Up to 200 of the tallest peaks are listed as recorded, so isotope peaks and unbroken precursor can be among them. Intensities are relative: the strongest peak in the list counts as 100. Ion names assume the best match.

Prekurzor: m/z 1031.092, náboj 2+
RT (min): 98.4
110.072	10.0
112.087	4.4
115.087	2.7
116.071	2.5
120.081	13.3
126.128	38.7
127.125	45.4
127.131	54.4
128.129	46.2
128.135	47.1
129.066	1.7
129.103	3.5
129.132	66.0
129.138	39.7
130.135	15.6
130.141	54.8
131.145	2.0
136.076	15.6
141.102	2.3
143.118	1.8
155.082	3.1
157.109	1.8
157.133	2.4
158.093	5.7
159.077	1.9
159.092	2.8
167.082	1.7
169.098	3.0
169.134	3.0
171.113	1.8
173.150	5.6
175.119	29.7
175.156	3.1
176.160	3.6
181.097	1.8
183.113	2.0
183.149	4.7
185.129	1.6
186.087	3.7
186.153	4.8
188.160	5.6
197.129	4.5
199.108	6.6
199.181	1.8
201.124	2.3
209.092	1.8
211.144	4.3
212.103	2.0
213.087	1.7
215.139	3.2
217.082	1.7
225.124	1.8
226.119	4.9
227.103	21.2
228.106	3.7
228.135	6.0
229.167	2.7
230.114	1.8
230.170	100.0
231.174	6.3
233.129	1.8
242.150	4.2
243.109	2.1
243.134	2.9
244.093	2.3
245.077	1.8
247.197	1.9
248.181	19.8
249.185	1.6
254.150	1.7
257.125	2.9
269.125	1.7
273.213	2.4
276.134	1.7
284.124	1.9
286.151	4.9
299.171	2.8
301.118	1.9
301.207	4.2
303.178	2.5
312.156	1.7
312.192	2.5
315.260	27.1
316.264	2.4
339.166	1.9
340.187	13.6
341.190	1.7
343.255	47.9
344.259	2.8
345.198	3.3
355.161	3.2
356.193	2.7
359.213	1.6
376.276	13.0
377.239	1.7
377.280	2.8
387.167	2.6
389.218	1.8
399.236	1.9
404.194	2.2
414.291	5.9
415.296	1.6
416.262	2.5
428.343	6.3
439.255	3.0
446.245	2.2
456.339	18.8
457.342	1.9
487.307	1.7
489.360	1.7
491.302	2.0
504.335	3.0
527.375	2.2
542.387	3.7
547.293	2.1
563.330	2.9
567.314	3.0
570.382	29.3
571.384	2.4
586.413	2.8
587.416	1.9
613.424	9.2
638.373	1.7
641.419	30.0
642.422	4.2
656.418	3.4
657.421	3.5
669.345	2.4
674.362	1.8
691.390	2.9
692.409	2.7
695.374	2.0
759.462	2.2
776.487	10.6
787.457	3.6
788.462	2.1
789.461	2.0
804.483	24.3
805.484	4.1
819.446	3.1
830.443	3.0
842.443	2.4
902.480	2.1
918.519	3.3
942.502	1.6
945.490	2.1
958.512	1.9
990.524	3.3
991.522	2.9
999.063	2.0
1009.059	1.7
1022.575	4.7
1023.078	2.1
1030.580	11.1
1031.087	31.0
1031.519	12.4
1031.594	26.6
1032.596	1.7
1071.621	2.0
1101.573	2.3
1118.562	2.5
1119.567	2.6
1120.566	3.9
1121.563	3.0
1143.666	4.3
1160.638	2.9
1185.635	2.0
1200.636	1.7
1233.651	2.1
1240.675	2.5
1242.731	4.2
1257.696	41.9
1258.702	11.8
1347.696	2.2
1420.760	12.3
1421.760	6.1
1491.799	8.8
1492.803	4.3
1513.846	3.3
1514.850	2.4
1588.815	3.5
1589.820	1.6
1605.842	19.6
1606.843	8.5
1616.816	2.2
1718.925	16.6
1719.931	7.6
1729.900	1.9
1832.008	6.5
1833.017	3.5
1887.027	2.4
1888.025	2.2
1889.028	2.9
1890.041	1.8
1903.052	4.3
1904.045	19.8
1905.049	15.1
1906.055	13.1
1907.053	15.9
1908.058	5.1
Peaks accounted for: 112.087 -> Imm-R-NH3 | 120.081 -> Imm-F | 126.128 -> reporter ion | 127.125 -> reporter ion | 127.131 -> reporter ion | 128.129 -> reporter ion | 128.135 -> reporter ion | 129.132 -> reporter ion | 129.138 -> reporter ion | 130.135 -> reporter ion | 130.141 -> reporter ion | 131.145 -> reporter ion | 136.076 -> Imm-Y | 157.109 -> y1-H2O | 158.093 -> y1-NH3 | 175.119 -> y1 | 186.087 -> internal NA | 199.108 -> internal PE-CO | 209.092 -> internal PE-H2O | 215.139 -> internal EI-CO | 225.124 -> internal EI-H2O | 227.103 -> internal PE | 228.106 -> internal PE isotope | 228.135 -> internal IN | 230.170 -> intact tag | 231.174 -> intact tag isotope | 242.150 -> internal LQ | 243.134 -> internal EI | 257.125 -> internal QQ | 276.134 -> internal QF | 286.151 -> y2-NH3 | 299.171 -> internal INA | 303.178 -> y2 | 315.260 -> a1 | 316.264 -> a1 isotope | 340.187 -> internal PEI | 341.190 -> internal PEI isotope | 343.255 -> b1 | 344.259 -> b1 isotope | 356.193 -> internal VQQ | 389.218 -> internal QFL | 399.236 -> y3-NH3 | 404.194 -> internal QQF | 416.262 -> y3 | 428.343 -> a2 | 439.255 -> internal PEIV | 456.339 -> b2 | 457.342 -> b2 isotope | 542.387 -> a3 | 563.330 -> y4 | 567.314 -> internal PEIVQ | 570.382 -> b3 | 571.384 -> b3 isotope | 613.424 -> a4 | 641.419 -> b4 | 642.422 -> b4 isotope | 674.362 -> y5-NH3 | 691.390 -> y5 | 695.374 -> internal PEIVQQ | 776.487 -> a5 | 787.457 -> b5-NH3 | 788.462 -> b5-NH3 isotope | 789.461 -> b5-NH3 2nd isotope | 804.483 -> b5 | 805.484 -> b5 isotope | 819.446 -> y6 | 918.519 -> y7 | 1022.575 -> precursor-NH3²⁺ | 1023.078 -> precursor-NH3²⁺ isotope | 1031.087 -> precursor²⁺ | 1031.594 -> precursor²⁺ isotope | 1143.666 -> b8 | 1160.638 -> y9 | 1240.675 -> y10-NH3 | 1242.731 -> b9 | 1257.696 -> y10 | 1258.702 -> y10 isotope | 1420.760 -> y11 | 1421.760 -> y11 isotope | 1491.799 -> y12 | 1492.803 -> y12 isotope | 1588.815 -> y13-NH3 | 1589.820 -> y13-NH3 isotope | 1605.842 -> y13 | 1606.843 -> y13 isotope | 1718.925 -> y14 | 1719.931 -> y14 isotope
Sequence: [TMT6plex]-LINAYPEIVQQFLQR - very high, 99%
Formula: C93[13C]4H154N23[15N]O25 | Matched intensity: 74% | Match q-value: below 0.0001 | Neutral mass: 2060.169 Da

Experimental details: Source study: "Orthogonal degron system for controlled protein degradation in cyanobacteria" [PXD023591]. In terms of species, the sample is from Synechococcus elongatus PCC 7942 = FACHB-805. Experimental condition: strain: PCC 7942; method: TMT labelling, nanoLC-MS/MS Q Exactive HF-X, HCD DDA; mixed conditions: uninduced, 2 h induced, 4 h induced degron system (3 replicates each). Digested with trypsin.